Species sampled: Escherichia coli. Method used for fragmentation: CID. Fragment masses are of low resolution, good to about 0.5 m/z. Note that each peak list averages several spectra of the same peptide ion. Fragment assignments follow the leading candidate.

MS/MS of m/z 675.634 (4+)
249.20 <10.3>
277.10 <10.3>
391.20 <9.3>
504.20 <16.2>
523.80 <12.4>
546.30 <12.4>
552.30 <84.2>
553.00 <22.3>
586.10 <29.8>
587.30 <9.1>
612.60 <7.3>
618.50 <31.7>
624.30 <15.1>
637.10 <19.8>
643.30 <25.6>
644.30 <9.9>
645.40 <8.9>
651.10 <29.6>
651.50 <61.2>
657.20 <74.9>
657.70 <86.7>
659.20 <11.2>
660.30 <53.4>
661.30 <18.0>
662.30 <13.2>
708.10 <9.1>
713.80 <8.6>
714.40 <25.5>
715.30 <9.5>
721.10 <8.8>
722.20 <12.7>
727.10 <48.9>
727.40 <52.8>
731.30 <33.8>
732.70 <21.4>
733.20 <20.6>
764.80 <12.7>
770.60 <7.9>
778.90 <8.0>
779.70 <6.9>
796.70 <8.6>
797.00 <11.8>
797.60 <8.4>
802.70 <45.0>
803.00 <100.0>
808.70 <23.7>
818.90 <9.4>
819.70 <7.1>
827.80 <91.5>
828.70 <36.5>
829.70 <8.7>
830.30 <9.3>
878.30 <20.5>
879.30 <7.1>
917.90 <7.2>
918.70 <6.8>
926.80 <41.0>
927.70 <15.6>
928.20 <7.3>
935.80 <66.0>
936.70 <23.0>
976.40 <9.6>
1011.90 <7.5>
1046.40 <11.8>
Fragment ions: y13(2+) = 722.20 | y14(2+) = 778.90 | y15(2+) = 827.80 | y15(3+) = 552.30 | y17(2+) = 935.80 | y18(3+) = 657.20 | y23(3+) = 808.70 | b2 = 277.10 | b3 = 391.20 | b4 = 504.20 | b6 = 660.30 | b8 = 830.30 | b10 = 1046.40 | b13(2+) = 657.70 | b6-NH3 = 643.30 | a2 = 249.20 | y6 or b7 = 731.30 | y7 or y16(2+) = 878.30 | b6-NH3+i = 644.30 | b6+i = 661.30
Top candidate: YINIGVAVDTPNGLVVPVFKDVNKK [very strong]
Modified residues: none
Molecular formula: C125H203N31O35
Intensity explained: 44%
Cleavages seen: 10 of 24
Stretches of unproven order: Y1-I2, G5-V6, D9-T10, L14-K25